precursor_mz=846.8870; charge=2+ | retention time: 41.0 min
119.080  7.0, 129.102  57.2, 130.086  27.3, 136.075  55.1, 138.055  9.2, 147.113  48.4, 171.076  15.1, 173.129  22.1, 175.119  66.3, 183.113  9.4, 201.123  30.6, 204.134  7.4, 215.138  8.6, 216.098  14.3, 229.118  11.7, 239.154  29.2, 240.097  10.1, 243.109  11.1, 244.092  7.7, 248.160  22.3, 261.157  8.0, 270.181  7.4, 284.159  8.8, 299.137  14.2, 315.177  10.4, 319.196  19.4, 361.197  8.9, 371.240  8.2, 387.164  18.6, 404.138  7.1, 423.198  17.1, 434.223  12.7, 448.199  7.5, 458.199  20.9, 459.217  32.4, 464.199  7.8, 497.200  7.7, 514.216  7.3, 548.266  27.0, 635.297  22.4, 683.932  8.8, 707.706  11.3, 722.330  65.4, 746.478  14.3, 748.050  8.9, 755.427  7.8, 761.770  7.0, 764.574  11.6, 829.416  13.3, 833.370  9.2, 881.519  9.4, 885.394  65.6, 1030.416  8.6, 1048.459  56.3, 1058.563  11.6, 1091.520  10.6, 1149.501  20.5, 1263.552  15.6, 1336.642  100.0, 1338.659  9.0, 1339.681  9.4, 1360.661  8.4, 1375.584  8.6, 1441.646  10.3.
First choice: LSTQNTYYSSNDATK 0.99
Modified residues: none | Theoretical neutral mass: 1691.7639 Da | Precursor mass error: -2.6 ppm | Cleavages seen: 12 of 14 | Precursor neutral mass: 1691.759 Da
Peak annotations: 129.102 (y1-H2O); 130.086 (y1-NH3); 136.075 (imm Y); 147.113 (y1); 173.129 (a2); 183.113 (b2-H2O); 201.123 (b2); 216.098 (int(NT)); 243.109 (int(QN)); 248.160 (y2); 284.159 (b3-H2O); 319.196 (y3); 404.138 (int(SSND)); 434.223 (y4); 548.266 (y5); 635.297 (y6); 722.330 (y7); 885.394 (y8); 1048.459 (y9); 1149.501 (y10); 1263.552 (y11)

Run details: Sample source (organism): Schistosoma mansoni. Recorded for this sample: material: male posterior third (back end); time: adult, 45 days after mouse infection; sex: male. Proteins were proteolysed with trypsin.